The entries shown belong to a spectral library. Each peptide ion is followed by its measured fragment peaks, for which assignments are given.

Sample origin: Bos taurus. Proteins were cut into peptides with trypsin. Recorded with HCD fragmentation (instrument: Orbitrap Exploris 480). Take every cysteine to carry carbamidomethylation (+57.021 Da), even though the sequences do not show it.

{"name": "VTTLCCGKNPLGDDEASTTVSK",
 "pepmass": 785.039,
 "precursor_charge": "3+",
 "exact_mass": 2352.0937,
 "m_z": [110.071,120.081,128.107,129.102,130.086,133.043,136.076,147.113,159.076,173.128,179.048,183.113,183.149,187.144,201.123,234.145,244.093,260.196,266.150,284.160,292.132,315.129,347.228,400.219,418.266,465.217,475.202,493.211,537.279,565.272,571.297,571.380,578.300,588.285,606.296,622.341,656.348,660.320,693.378,694.316,713.861,749.384,775.897,822.419,834.361,875.484,920.434,937.442,941.469,969.931,1004.525,1020.439,1034.477,1038.447,1052.478,1091.487,1099.542,1109.495,1141.584,1151.533,1222.573,1291.592,1309.602,1319.632],
 "rel": [31,14,14,58,28,14,20,59,14,42,27,22,14,20,33,24,14,24,17,50,27,15,33,19,22,20,20,19,15,25,75,22,16,25,17,24,38,16,21,16,17,15,29,14,15,27,14,22,21,28,50,15,32,24,17,13,15,100,53,17,35,21,16,57],
 "label": ["","","","y1-H2O","y1-NH3","imm(C(cam))","","y1","","a2","","b2-H2O","","","b2","y2","","","","b3-H2O","","","","","","","","","","","","","","","","y6","","y13^2+","y7","","","","","y8","","","b8","y9","","y18^2+","","","b9","","y10","y11-H2O","","y11","","","y12","","","y13"]}
Est. probability: 0.99

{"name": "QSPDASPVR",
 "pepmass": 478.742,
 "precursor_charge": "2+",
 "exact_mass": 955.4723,
 "m_z": [110.071,120.081,126.055,129.066,129.102,130.050,130.065,130.086,133.043,136.076,141.102,146.060,147.076,147.113,153.066,156.076,166.053,170.092,171.076,173.092,175.086,175.119,183.055,185.092,187.108,188.103,189.087,197.128,198.087,199.071,199.180,201.123,213.087,215.139,216.098,218.150,221.092,227.175,235.075,235.119,237.087,242.150,253.085,253.129,260.103,260.160,278.113,280.167,284.123,296.140,304.165,354.213,362.194,371.198,371.240,411.149,458.272,461.172,469.737,529.309,644.336,734.347,741.388,828.420],
 "rel": [12,9,14,5,25,6,4,6,5,8,6,5,12,12,6,4,15,37,32,6,5,23,5,11,8,23,13,4,34,9,15,4,28,6,17,7,12,6,6,4,5,12,64,10,5,8,21,5,7,6,11,11,5,38,22,7,25,7,16,69,50,5,100,9],
 "label": ["","","","","","","","","","","","","","","","","","","","","","y1","","internal-SP","","a2","","internal-PV","b2-H2O","b2-NH3","","","internal-PD","","b2","","","","","","","","","","","","","","internal-PDA","","","y3-NH3","y7-H2O^2+","y7^2+","y3","b4-NH3","y4","","p-H2O^2+","y5","y6","","y7","y8"]}
Est. probability: 0.99

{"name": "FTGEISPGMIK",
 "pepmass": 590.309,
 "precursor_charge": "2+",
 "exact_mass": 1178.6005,
 "m_z": [110.071,120.081,129.102,130.086,136.076,143.118,147.113,155.081,159.076,159.091,159.113,171.113,173.092,173.128,175.119,176.107,181.097,185.092,185.164,186.091,187.071,187.107,199.107,201.123,213.087,221.128,231.113,249.123,260.197,277.155,286.122,288.118,288.134,294.148,300.155,345.159,371.212,373.153,391.237,399.206,407.192,435.186,448.260,472.277,486.237,514.227,542.220,545.311,560.234,619.805,623.308,630.344,632.343,672.303,692.337,694.345,745.428,785.386,874.472,922.455,929.496,931.491,993.492,1032.541],
 "rel": [15,100,18,5,24,6,11,4,8,4,27,4,3,3,7,42,3,3,3,5,5,13,4,5,3,40,7,13,6,3,9,6,6,3,4,3,5,3,3,6,3,4,3,3,4,4,5,43,5,3,3,3,29,3,5,5,15,3,5,3,6,37,6,10],
 "label": ["","imm(F)","y1-H2O","y1-NH3","","","y1","internal-PG","internal-TG","","","","","internal-IS-CO","","","","internal-SP","","","internal-GE","","","internal-IS","","a2","b2-H2O","b2","y2","","internal-PGM","internal-TGE","b3-H2O","","internal-GEI","","","internal-SPGM","y3","internal-PGMI","a4","b4","y4","","","","","y5","","","","","y6","","","","y7","","y8","","","y9","","y10"]}
Est. probability: 0.99

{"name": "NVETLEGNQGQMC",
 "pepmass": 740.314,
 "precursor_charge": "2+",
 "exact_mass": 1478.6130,
 "m_z": [110.071,120.081,126.055,127.086,129.066,129.102,133.043,136.076,138.055,141.102,147.113,162.022,169.061,169.097,175.119,179.048,185.092,186.087,186.124,197.092,204.087,209.103,212.103,213.087,214.118,215.139,217.082,283.104,297.120,300.130,308.173,310.089,314.146,317.128,326.145,326.171,343.161,400.267,420.138,421.255,425.212,426.194,444.208,451.157,468.183,478.143,485.210,495.169,520.323,539.284,557.293,596.319,597.226,662.368,668.325,678.365,679.397,686.336,688.351,695.390,706.362,723.387,731.343,1042.484],
 "rel": [10,6,11,5,4,11,15,7,12,7,4,12,4,5,6,100,3,9,49,3,6,6,4,5,39,4,3,4,6,4,12,52,3,4,5,5,15,4,4,7,5,12,13,5,6,7,4,3,5,9,4,4,3,6,4,7,11,4,3,9,7,12,4,4],
 "label": ["","","","","","","imm(C(cam))","","","","","","","","","y1","","internal-QG","a2","b2-NH3","","","","","b2","internal-TL","","","","internal-GNQ","","y2","internal-QGQ","internal-GQM","","","b3","","y3-H2O","","","b4-H2O","b4","","","y4-NH3","","y4","","b5-H2O","b5","","","","b6-H2O","","","b6","","","","","","b10"]}
Est. probability: 0.99